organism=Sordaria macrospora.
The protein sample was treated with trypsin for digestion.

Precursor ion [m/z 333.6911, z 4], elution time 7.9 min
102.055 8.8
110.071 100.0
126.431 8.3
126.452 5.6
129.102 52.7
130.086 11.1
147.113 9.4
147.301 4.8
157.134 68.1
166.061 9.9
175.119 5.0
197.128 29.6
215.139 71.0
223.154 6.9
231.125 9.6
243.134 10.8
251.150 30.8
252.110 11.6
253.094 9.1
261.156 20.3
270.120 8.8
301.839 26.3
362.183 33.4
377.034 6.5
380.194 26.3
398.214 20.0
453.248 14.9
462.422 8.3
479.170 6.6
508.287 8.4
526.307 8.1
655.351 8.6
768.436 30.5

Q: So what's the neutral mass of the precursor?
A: It is 1330.735 Da, since (m/z − 1.00728) × 4 gives that value.

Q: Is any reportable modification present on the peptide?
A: No.

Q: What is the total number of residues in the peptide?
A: Peptide length = 11 residues.

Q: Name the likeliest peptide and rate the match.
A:
  ALEIHLEKHNK, 99%

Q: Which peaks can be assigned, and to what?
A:
m/z 147.11: y1
m/z 261.16: y2
m/z 398.21: y3
m/z 526.31: y4
m/z 655.35: y5
m/z 768.44: y6
m/z 453.25: y7++
m/z 129.10: y1-H2O
m/z 130.09: y1-NH3
m/z 157.13: a2
m/z 215.14: internal LE-CO
m/z 223.15: internal IH-CO
m/z 243.13: internal LE
m/z 251.15: internal IH
m/z 252.11: internal HN
m/z 362.18: internal EIH-H2O
m/z 380.19: internal EIH
m/z 508.29: internal HLEK
m/z 102.06: E immonium
m/z 110.07: H immonium

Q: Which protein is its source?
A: Nuclear movement protein nudC (SMACR_05775, A0A8S8ZL94), residues 101 to 111.

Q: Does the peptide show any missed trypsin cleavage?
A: 1 found, after K8.